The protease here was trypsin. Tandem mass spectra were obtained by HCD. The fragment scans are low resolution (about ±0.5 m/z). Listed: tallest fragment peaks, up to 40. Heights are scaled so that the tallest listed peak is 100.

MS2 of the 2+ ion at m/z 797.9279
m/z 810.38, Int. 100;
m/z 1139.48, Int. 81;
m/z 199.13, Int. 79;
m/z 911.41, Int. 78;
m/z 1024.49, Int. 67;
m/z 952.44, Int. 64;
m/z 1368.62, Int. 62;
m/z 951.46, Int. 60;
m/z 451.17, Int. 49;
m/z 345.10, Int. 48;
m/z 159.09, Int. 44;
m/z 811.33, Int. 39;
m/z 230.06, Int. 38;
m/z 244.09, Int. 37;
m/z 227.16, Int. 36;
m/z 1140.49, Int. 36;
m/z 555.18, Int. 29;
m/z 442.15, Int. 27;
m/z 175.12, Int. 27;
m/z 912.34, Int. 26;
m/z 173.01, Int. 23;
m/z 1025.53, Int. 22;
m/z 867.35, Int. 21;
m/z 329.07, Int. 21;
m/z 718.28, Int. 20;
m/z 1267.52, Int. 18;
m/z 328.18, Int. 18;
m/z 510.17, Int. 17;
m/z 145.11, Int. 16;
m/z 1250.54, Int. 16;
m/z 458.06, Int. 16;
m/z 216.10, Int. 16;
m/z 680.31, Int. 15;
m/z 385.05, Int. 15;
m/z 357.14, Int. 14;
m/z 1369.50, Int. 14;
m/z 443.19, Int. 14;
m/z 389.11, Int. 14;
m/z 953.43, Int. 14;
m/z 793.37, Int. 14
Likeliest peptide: IITQDITPFDYIR
Estimated confidence: secure
Modifications: none; Mass error: +0.6 ppm; Cleavages seen: 8 of 12; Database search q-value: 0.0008
Interpreted peaks: 175.12 is y1, 199.13 is a2, 227.16 is b2, 328.18 is b3, 451.17 is y3, 793.37 is y6-NH3, 810.38 is y6, 811.33 is y6 iso1, 911.41 is y7, 912.34 is y7 iso1, 1024.49 is y8, 1025.53 is y8 iso1, 1139.48 is y9, 1140.49 is y9 iso1, 1250.54 is y10-NH3, 1267.52 is y10, 1368.62 is y11, 1369.50 is y11 iso1